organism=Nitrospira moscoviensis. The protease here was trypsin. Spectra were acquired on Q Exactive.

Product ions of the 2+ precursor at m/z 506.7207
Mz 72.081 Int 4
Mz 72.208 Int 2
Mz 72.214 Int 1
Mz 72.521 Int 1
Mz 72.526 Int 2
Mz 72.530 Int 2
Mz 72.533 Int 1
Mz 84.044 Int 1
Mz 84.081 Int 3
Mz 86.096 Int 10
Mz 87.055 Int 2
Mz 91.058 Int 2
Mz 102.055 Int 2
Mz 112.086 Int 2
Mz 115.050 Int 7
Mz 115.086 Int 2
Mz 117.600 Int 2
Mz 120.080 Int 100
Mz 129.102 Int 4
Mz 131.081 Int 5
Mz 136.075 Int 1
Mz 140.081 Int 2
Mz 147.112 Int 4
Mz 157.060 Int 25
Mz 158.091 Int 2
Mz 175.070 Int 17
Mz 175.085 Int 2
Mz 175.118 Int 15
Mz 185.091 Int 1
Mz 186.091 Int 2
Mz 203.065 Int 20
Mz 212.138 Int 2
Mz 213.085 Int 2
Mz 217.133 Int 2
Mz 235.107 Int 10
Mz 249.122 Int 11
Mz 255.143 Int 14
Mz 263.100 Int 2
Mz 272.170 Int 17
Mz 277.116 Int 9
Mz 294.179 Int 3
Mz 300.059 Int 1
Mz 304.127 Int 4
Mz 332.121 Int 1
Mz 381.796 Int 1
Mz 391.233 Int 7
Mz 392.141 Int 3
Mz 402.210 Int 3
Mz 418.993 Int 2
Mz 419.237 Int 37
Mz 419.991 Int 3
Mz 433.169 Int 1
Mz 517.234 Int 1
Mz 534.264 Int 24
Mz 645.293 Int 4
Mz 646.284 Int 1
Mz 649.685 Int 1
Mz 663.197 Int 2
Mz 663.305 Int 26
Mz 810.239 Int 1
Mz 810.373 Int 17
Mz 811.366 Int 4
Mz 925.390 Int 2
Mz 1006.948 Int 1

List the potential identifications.
SDFEDFPR (confidence 99%)

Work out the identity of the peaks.
84.044 [Imm-E-H2O] | 102.055 [Imm-E] | 112.086 [Imm-R-NH3] | 120.080 [Imm-F] | 158.091 [y1-NH3] | 175.070 [a2] | 175.118 [y1] | 203.065 [b2] | 235.107 [int DF-CO] | 249.122 [int FE-CO] | 255.143 [y2-NH3] | 263.100 [int DF] | 272.170 [y2] | 277.116 [int FE] | 332.121 [b3-H2O] | 392.141 [int DFE] | 402.210 [y3-NH3] | 419.237 [y3] | 517.234 [y4-NH3] | 534.264 [y4] | 645.293 [y5-H2O] | 646.284 [y5-NH3] | 663.305 [y5] | 810.373 [y6] | 925.390 [y7]

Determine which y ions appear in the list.
y1, y2, y3, y4, y5, y6 and y7.